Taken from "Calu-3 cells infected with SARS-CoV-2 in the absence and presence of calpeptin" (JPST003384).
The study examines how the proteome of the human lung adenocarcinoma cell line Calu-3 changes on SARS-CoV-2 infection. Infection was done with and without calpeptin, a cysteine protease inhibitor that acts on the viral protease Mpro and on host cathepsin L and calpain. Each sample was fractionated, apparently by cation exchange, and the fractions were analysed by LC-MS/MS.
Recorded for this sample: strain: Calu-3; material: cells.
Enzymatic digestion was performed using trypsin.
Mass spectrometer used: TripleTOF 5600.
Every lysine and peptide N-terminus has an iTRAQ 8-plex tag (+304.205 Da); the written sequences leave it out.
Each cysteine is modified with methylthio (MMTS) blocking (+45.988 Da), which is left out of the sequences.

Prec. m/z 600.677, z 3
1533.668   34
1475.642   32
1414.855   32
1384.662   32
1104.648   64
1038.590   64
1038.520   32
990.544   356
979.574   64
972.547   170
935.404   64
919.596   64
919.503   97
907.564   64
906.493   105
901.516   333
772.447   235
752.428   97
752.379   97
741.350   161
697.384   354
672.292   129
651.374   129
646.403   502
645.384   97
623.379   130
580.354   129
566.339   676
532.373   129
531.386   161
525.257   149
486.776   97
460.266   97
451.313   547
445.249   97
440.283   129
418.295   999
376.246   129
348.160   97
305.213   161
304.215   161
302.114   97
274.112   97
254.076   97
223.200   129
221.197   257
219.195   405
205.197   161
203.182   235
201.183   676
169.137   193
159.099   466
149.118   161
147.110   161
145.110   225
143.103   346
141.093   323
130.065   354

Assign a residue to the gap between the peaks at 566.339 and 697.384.
That is a gap of 131.045, so it matches methionine (M) (residue mass 131.040).

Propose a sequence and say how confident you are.
LIDWSALMDK
Confidence in the match: 99%

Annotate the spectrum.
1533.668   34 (unknown)
1475.642   32 (unknown)
1414.855   32 (unknown)
1384.662   32 (unknown)
1104.648   64 (unknown)
1038.590   64 (unknown)
1038.520   32 (unknown)
990.544   356 (b6)
979.574   64 (unknown)
972.547   170 (b6-H2O)
935.404   64 (unknown)
919.596   64 (unknown)
919.503   97 (b5)
907.564   64 (unknown)
906.493   105 (unknown)
901.516   333 (b5-H2O)
772.447   235 (unknown)
752.428   97 (unknown)
752.379   97 (unknown)
741.350   161 (unknown)
697.384   354 (y3)
672.292   129 (unknown)
651.374   129 (unknown)
646.403   502 (b3)
645.384   97 (unknown)
623.379   130 (unknown)
580.354   129 (unknown)
566.339   676 (y2)
532.373   129 (unknown)
531.386   161 (b2)
525.257   149 (unknown)
486.776   97 (unknown)
460.266   97 (unknown)
451.313   547 (y1)
445.249   97 (unknown)
440.283   129 (unknown)
418.295   999 (b1)
376.246   129 (unknown)
348.160   97 (unknown)
305.213   161 (unknown)
304.215   161 (unknown)
302.114   97 (unknown)
274.112   97 (unknown)
254.076   97 (unknown)
223.200   129 (unknown)
221.197   257 (unknown)
219.195   405 (unknown)
205.197   161 (unknown)
203.182   235 (unknown)
201.183   676 (unknown)
169.137   193 (unknown)
159.099   466 (unknown)
149.118   161 (unknown)
147.110   161 (unknown)
145.110   225 (unknown)
143.103   346 (unknown)
141.093   323 (unknown)
130.065   354 (unknown)

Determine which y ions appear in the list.
y1, y2 and y3.

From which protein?
Serine/threonine-protein kinase N2 (PKN2, Q16513), residues 918 to 927.

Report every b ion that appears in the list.
b1, b2, b3, b5 and b6.

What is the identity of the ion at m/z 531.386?
m/z 531.386 is identified as b2, representing the first 2 residues (LI), charge 1+.